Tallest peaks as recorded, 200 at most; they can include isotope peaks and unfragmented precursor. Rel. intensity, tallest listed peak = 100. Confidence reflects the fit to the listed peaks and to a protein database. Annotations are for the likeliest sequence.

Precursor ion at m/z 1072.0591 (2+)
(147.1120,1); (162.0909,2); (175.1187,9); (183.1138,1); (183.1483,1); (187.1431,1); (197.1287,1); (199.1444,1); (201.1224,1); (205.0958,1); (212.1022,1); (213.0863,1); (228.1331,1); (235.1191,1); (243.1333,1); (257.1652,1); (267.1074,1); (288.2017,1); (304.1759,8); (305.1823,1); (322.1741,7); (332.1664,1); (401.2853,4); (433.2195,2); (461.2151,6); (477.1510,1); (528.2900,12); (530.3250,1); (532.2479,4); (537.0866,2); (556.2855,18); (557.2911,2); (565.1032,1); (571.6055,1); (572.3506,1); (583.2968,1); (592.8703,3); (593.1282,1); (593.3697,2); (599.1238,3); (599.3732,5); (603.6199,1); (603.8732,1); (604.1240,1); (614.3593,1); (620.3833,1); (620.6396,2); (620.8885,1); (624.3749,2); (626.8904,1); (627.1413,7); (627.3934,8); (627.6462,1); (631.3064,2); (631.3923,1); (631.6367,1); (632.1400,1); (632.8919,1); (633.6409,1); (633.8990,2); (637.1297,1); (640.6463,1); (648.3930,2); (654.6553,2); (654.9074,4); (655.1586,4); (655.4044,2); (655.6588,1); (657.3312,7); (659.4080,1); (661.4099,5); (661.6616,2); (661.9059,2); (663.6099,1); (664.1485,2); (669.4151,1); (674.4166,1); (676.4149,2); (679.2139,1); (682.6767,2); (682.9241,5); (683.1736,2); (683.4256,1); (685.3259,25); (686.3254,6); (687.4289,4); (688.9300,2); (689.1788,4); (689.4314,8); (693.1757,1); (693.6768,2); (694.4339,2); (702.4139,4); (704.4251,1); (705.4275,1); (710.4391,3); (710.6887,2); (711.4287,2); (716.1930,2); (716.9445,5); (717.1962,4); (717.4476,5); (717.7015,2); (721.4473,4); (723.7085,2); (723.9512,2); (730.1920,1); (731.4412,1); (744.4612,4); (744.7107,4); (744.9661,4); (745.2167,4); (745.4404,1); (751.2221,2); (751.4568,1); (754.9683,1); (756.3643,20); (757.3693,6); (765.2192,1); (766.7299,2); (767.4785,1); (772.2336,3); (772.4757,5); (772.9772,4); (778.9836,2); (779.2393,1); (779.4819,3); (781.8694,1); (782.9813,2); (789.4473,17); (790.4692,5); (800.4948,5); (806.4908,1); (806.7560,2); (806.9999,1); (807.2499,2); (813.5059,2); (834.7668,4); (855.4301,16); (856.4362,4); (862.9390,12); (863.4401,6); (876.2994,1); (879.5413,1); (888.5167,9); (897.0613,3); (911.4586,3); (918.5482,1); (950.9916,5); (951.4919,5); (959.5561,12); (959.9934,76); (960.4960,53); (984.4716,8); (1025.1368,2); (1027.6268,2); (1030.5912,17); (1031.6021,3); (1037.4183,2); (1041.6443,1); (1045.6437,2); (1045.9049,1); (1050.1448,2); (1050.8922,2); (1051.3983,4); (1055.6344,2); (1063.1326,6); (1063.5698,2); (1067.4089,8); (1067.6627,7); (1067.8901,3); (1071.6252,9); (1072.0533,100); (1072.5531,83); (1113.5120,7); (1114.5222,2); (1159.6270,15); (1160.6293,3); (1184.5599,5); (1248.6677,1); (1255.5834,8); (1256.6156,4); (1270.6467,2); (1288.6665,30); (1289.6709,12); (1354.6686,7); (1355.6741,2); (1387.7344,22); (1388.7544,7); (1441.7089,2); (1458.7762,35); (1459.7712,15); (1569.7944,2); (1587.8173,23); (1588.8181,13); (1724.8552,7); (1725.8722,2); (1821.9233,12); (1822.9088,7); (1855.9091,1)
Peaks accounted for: 175.1187 y1 +R, 288.2017 y2 +L, 401.2853 y3 +L, 530.3250 y4 +E, 702.4139 y6 +AT, 789.4473 y7 +S, 888.5167 y8 +V, 959.5561 y9 +A, 1030.5912 y10 +A, 1159.6270 y11 +E, 1288.6665 y12 +E, 1387.7344 y13 +V, 1458.7762 y14 +A, 1587.8173 y15 +E, 1724.8552 y16 +H, 862.9390 y16^2+, 1821.9233 y17 +P, 911.4586 y17^2+, 959.9934 y18^2+ +P, 322.1741 b3 +(pyro)-QLP, 556.2855 b5 +PH, 685.3259 b6 +E, 756.3643 b7 +A, 855.4301 b8 +V, 984.4716 b9 +E, 1113.5120 b10 +E, 1184.5599 b11 +A, 1255.5834 b12 +A, 1354.6686 b13 +V, 1441.7089 b14 +S, 1855.9091 b18, 614.3593 y5-NH3, 1270.6467 y12-H2O, 1569.7944 y15-H2O, 950.9916 y18-H2O^2+, 197.1287 a2, 528.2900 a5, 657.3312 a6, 1072.0533 p^2+, 235.1191 PH internal, 243.1333 EL internal, 267.1074 HE internal, 461.2151 PPHE internal, 532.2479 PPHEA internal, 557.2911 b5 13C, 686.3254 b6 13C, 757.3693 b7 13C, 856.4362 b8 13C, 863.4401 y16^2+ 13C, 951.4919 y18-H2O^2+ 13C, 960.4960 y18^2+ 13C, 1031.6021 y10 13C, 1072.5531 p^2+ 13C, 1114.5222 b10 13C, 1160.6293 y11 13C, 1289.6709 y12 13C, 1355.6741 b13 13C, 1459.7712 y14 13C, 1588.8181 y15 13C, 1725.8722 y16 13C
Suggested sequence: (pyro)-QLPPHEAVEEAAVSATELLR
Confidence: 99%
Molecular formula: C94H151N25O32; Theoretical neutral mass: 2142.0957 Da; Precursor error: +3.7 ppm; Intensity explained: 70%; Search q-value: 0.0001; Measured neutral mass: 2142.104 Da; Residues whose order the peaks leave open: Q1-L2, A15-T16

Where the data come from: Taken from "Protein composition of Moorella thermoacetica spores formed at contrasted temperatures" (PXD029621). Sampled organism(s): Moorella thermoacetica ATCC 39073. Experimental condition: strain: ATCC 39073; material: spores; treatment: sporulation at 55 °C; medium: meat liver agar; extract: total spore protein extract. Proteins were proteolysed with trypsin. How were the spectra acquired? On Exactive Plus, using HCD.